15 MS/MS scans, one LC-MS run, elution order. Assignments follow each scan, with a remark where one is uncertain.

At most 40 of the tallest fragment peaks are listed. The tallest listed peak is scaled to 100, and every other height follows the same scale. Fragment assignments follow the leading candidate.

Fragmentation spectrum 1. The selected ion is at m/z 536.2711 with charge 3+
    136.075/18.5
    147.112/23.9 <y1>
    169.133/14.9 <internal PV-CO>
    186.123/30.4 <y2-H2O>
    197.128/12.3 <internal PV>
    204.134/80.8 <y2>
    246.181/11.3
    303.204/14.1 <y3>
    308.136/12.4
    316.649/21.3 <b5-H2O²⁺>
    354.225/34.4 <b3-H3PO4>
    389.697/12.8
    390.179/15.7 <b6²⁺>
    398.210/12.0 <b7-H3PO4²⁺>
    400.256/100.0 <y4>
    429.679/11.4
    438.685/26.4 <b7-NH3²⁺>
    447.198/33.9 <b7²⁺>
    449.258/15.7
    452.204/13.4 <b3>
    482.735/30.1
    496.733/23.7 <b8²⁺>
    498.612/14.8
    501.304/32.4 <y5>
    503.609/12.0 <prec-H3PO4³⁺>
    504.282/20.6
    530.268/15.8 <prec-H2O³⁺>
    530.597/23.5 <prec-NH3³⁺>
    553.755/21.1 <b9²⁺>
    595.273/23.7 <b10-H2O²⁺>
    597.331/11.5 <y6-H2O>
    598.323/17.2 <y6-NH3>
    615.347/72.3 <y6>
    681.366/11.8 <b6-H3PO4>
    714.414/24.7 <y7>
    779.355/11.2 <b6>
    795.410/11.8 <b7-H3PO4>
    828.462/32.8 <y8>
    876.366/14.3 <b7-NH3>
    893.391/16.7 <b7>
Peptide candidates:
* KRS(ph)PTENVNTPVGK	98%
Mods: phosphorylation on S3
Explained intensity: 85%
Observed mass: 1605.791 Da

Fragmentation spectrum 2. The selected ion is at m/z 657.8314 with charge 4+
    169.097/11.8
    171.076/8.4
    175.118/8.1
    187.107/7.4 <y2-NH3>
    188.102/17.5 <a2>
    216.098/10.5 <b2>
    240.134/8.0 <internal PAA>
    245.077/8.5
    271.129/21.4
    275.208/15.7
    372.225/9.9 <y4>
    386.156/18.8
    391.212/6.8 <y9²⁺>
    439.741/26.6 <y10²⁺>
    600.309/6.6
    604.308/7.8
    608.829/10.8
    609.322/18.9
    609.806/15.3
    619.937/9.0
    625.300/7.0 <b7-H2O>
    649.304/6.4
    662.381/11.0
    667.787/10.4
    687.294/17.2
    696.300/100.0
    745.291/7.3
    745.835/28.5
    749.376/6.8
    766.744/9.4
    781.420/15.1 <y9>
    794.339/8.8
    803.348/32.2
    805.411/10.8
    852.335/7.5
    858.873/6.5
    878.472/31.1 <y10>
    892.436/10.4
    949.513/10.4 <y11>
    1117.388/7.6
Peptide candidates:
* NTPAASTTQLKSS(ph)PSKAPPSGPAPAGK	30%
* NTPAAS(ph)TTQLKSSPSKAPPSGPAPAGK	10%
* NTPAASTTQLKS(ph)SPSKAPPSGPAPAGK	5%
* NTPAASTTQLKSSPS(ph)KAPPSGPAPAGK	5%
* other	50%
Observed mass: 2627.296 Da

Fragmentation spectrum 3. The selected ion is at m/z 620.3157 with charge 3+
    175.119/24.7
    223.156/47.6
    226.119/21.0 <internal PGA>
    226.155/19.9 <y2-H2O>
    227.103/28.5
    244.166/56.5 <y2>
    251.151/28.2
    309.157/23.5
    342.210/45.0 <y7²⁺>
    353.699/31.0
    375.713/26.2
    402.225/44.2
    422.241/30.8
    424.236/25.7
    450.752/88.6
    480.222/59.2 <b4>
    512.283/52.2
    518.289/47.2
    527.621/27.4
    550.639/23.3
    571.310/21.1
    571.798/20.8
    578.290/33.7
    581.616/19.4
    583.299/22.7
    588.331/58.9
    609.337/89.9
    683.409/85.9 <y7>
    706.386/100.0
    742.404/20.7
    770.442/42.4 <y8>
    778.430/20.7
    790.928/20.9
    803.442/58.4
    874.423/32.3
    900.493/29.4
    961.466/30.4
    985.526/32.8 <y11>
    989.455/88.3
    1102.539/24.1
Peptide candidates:
* VNHEPEPASGASPGATIPK	90%
Mods: none
Explained intensity: 23%
Observed mass: 1857.925 Da

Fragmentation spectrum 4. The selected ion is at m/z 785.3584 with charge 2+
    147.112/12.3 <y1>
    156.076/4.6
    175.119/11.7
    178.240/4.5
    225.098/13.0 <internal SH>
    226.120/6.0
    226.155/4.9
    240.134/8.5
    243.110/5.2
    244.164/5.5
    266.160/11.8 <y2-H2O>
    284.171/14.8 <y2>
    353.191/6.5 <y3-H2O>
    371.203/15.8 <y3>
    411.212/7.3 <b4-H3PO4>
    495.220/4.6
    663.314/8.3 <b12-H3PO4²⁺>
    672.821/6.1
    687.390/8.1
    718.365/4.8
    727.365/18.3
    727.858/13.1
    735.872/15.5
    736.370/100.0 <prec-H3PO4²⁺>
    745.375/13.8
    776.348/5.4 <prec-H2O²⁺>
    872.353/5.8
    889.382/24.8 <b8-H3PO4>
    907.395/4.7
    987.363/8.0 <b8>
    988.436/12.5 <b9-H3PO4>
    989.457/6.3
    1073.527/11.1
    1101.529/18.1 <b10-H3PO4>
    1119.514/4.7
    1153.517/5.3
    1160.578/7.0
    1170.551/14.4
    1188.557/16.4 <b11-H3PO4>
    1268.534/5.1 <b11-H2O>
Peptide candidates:
* RQGS(ph)FSEDVISHK	70%
* RQGSFS(ph)EDVISHK	25%
Observed mass: 1568.702 Da

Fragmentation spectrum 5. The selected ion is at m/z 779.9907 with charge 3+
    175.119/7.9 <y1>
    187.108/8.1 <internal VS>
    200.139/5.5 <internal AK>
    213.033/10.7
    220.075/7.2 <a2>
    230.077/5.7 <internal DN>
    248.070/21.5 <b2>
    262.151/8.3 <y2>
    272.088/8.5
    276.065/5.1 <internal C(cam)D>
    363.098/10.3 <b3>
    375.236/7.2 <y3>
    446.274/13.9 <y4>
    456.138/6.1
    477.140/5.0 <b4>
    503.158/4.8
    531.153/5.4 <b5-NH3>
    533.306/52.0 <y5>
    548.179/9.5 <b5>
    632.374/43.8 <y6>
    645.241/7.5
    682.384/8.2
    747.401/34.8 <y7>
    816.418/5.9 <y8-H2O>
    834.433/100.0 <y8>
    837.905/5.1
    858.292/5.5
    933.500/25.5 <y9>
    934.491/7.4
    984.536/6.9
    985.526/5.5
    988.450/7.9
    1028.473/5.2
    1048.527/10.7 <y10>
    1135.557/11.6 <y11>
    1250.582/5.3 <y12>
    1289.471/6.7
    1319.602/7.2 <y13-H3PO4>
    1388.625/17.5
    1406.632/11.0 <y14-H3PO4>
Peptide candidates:
* SC(cam)DNASAKSS(ph)DSDVSDVSAISR	60%
* SC(cam)DNASAKS(ph)SDSDVSDVSAISR	25%
* SC(cam)DNAS(ph)AKSSDSDVSDVSAISR	10%
Observed mass: 2336.950 Da

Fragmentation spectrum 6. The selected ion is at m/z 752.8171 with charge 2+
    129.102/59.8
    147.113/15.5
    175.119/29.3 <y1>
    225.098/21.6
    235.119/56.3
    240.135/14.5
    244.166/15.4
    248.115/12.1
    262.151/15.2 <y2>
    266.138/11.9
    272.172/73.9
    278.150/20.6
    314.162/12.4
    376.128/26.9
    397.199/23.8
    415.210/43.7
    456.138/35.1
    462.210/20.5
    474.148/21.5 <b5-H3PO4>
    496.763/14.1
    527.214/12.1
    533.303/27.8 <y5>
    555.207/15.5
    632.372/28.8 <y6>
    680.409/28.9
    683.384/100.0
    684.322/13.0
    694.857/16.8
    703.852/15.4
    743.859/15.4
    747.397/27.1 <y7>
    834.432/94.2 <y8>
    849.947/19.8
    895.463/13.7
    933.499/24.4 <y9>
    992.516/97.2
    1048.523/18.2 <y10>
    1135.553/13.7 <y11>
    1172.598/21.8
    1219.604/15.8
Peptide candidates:
* S(ph)SDSDVSDVSAISR	60%
* SS(ph)DSDVSDVSAISR	35%
Observed mass: 1503.620 Da

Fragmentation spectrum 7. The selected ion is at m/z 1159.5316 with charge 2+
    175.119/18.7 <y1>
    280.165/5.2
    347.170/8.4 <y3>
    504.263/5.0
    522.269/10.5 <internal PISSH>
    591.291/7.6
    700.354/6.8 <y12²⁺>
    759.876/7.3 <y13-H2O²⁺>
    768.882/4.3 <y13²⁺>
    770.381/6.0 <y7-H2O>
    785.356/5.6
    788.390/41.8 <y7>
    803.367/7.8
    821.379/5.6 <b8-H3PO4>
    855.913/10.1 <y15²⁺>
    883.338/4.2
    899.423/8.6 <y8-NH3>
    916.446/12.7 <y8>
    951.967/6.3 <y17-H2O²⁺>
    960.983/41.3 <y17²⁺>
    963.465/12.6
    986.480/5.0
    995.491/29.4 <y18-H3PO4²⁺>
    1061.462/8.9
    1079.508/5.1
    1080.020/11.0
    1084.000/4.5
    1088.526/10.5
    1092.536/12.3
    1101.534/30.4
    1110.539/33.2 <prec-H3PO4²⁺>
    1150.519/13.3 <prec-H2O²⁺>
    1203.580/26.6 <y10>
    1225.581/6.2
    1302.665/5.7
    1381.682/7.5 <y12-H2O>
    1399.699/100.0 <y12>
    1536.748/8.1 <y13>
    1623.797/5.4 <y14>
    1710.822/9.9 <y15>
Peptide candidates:
* ETS(ph)PISSHPVTWQPSKEGDR	98%
Mods: phosphorylation on S3
Explained intensity: 74%
Observed mass: 2317.049 Da

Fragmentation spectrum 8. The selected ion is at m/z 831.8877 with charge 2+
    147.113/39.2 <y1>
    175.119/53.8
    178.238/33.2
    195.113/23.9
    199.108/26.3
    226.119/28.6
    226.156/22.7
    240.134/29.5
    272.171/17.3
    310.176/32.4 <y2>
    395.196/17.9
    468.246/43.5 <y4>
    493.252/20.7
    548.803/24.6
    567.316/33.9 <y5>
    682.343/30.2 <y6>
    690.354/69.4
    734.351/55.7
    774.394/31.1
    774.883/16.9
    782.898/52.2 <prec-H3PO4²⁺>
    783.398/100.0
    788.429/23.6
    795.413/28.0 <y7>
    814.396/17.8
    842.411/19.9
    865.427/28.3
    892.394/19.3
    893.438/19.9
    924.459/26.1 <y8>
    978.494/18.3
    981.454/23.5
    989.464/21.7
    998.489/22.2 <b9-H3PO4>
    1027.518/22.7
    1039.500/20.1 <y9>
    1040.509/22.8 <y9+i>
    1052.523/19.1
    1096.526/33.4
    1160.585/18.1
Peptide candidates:
* KS(ph)QSIDEIDVGTYK	50%
* KSQS(ph)IDEIDVGTYK	50%
Observed mass: 1661.761 Da

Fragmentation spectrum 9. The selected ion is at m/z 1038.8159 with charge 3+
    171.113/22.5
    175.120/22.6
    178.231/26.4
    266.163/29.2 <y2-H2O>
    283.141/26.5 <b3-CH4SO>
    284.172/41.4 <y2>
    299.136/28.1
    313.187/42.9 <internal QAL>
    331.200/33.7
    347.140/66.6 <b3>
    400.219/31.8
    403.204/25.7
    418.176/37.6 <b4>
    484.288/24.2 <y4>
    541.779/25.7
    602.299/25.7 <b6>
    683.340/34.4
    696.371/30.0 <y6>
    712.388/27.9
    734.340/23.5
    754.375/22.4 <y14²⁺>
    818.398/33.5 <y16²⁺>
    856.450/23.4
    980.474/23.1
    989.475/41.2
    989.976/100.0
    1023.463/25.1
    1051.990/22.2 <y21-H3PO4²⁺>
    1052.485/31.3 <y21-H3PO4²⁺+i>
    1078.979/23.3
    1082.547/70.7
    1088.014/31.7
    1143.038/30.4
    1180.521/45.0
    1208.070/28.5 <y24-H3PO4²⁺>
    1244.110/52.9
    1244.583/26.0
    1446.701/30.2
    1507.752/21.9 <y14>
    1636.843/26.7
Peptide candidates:
* M(ox)AQALALQAGS(ph)PEDGAPPRGSESTPDSLHK	90%
Mods: oxidation on M1 and phosphorylation on S11
Explained intensity: 36%
Observed mass: 3113.426 Da

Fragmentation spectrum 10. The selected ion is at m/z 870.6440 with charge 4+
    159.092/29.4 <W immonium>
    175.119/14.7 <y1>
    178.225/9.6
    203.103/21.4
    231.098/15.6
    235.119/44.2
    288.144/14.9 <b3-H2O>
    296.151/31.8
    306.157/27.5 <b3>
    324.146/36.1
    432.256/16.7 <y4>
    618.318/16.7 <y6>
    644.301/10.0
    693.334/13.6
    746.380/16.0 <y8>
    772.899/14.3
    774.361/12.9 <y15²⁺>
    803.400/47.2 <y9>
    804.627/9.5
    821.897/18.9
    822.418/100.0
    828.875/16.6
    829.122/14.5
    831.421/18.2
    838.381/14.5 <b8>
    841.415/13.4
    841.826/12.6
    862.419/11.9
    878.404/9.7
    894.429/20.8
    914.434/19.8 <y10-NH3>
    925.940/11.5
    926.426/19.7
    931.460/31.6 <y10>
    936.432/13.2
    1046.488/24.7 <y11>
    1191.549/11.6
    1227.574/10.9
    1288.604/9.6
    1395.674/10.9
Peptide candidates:
* APHWTSASLTEAAAHPHS(ph)PEM(ox)KDQGGAGEGLSR	80%
* APHWTSASLT(ph)EAAAHPHSPEM(ox)KDQGGAGEGLSR	5%
* other	15%
Observed mass: 3478.547 Da

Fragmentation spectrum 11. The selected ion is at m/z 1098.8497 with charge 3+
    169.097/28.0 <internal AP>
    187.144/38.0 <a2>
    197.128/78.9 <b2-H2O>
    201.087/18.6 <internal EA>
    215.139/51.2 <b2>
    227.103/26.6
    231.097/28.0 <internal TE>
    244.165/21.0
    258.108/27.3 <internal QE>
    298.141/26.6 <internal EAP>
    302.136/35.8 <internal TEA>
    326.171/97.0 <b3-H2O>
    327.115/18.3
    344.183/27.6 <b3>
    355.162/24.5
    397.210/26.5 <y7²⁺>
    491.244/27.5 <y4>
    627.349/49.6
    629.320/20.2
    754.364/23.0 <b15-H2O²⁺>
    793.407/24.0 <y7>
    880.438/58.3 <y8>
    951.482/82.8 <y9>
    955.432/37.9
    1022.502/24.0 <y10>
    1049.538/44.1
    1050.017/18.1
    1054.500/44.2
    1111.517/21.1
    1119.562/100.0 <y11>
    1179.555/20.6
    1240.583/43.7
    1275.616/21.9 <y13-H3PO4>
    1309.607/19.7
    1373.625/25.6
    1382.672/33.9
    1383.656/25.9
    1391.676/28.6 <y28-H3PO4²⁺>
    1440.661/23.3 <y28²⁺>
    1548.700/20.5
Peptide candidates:
* LTEAPSC(cam)SVSISHVGPIADSS(ph)PAASSSKSQEK	50%
* LTEAPSC(cam)SVSISHVGPIADS(ph)SPAASSSKSQEK	10%
* LTEAPSC(cam)SVS(ph)ISHVGPIADSSPAASSSKSQEK	10%
* LTEAPSC(cam)S(ph)VSISHVGPIADSSPAASSSKSQEK	10%
* other	20%
Observed mass: 3293.527 Da

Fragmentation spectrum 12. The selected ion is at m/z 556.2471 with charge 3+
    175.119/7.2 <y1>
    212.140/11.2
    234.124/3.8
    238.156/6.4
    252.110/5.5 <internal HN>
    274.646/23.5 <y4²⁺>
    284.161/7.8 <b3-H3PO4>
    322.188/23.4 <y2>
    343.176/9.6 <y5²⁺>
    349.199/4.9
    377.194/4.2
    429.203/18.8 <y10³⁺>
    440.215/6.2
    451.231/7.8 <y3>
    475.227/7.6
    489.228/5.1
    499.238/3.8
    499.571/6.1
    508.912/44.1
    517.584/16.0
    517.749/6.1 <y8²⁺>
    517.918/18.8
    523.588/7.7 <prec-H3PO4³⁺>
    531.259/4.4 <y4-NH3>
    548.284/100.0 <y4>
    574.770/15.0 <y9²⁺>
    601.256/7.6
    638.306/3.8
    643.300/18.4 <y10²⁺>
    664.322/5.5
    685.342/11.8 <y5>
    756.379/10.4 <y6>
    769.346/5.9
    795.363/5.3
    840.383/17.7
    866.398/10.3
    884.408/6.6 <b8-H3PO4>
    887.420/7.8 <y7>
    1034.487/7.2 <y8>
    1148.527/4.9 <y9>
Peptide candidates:
* TS(ph)IHNFMAHPEFR	60%
* T(ph)SIHNFMAHPEFR	40%
Observed mass: 1665.719 Da

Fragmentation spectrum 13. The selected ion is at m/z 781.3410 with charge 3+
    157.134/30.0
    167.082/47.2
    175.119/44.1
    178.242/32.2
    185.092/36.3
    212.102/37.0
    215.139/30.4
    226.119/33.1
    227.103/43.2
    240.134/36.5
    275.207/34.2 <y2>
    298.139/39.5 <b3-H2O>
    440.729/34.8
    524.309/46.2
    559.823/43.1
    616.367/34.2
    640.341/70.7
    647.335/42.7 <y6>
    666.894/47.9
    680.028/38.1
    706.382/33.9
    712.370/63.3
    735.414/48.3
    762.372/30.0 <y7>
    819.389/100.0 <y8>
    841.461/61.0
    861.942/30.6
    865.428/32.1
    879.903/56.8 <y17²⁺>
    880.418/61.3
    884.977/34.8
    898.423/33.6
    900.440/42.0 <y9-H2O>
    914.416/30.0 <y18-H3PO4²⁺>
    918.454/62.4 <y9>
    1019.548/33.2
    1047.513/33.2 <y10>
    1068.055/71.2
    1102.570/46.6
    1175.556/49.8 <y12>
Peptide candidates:
* DSLTS(ph)PEDELGAEVGDEAGDKK	85%
* other	15%
Mods: phosphorylation on S5
Explained intensity: 30%
Observed mass: 2341.001 Da

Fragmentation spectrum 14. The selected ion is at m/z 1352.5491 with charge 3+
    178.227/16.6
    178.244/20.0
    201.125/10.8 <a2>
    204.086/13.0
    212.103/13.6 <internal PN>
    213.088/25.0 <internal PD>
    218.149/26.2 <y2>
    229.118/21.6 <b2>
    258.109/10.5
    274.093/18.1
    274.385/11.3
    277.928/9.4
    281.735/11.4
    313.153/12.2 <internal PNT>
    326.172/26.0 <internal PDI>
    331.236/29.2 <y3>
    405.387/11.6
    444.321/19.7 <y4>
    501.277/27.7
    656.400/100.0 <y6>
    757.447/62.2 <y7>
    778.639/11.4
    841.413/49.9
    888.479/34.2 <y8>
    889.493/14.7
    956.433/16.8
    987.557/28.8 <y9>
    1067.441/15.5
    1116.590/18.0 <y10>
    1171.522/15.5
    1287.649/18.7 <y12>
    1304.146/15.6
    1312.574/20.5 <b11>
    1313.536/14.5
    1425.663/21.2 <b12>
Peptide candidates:
* IDEPNTPYHNMIGDDEDAYS(ph)DS(ph)EGNEVMTPDILAK	30%
* IDEPNTPYHNMIGDDEDAY(ph)S(ph)DSEGNEVMTPDILAK	20%
* IDEPNTPYHNMIGDDEDAY(ph)SDS(ph)EGNEVMTPDILAK	10%
* IDEPNT(ph)PYHNMIGDDEDAYS(ph)DSEGNEVMTPDILAK	10%
* other	30%
Observed mass: 4054.625 Da

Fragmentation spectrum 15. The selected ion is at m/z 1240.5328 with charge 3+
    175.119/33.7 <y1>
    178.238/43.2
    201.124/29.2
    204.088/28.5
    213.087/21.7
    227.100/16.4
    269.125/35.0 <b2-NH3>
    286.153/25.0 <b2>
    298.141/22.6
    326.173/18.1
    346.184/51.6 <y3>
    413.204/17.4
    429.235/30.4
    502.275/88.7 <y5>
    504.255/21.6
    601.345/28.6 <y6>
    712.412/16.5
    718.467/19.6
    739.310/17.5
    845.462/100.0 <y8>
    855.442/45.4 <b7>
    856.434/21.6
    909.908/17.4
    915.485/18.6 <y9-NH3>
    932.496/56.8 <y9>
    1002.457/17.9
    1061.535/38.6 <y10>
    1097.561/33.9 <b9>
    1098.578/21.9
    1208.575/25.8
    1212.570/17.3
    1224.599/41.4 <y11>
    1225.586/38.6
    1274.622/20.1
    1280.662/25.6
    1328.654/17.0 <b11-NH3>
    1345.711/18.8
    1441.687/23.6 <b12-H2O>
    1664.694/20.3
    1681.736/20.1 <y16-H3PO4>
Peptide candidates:
* ERPPFIDLETFNAGS(ph)DAGS(ph)DSEYESPFVGVGNR	25%
* ERPPFIDLETFNAGS(ph)DAGSDS(ph)EYESPFVGVGNR	20%
* ERPPFIDLET(ph)FNAGSDAGS(ph)DSEYESPFVGVGNR	15%
* ERPPFIDLET(ph)FNAGSDAGSDS(ph)EYESPFVGVGNR	15%
* other	25%
Observed mass: 3718.577 Da

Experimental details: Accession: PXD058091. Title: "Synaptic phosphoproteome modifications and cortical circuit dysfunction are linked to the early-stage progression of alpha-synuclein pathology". Sample species: Mus musculus. Cortex homogenized in ammonium bicarbonate with inhibitors, acetone precipitated, reduced/alkylated (iodoethanol), barocycler trypsin digestion, C18 desalting, PolyMAC phosphopeptide enrichment; nanoLC C18 160-min gradient, Orbitrap Fusion Lumos DDA HCD. Experimental condition: strain: C57; material: sensorimotor cortex homogenate; treatment: monomeric alpha-synuclein (control); time: 3 months post-injection; extract: phosphopeptide enrichment (PolyMAC). The enzyme used for digestion was trypsin. Instrument: Orbitrap Fusion Lumos (fragmentation by HCD).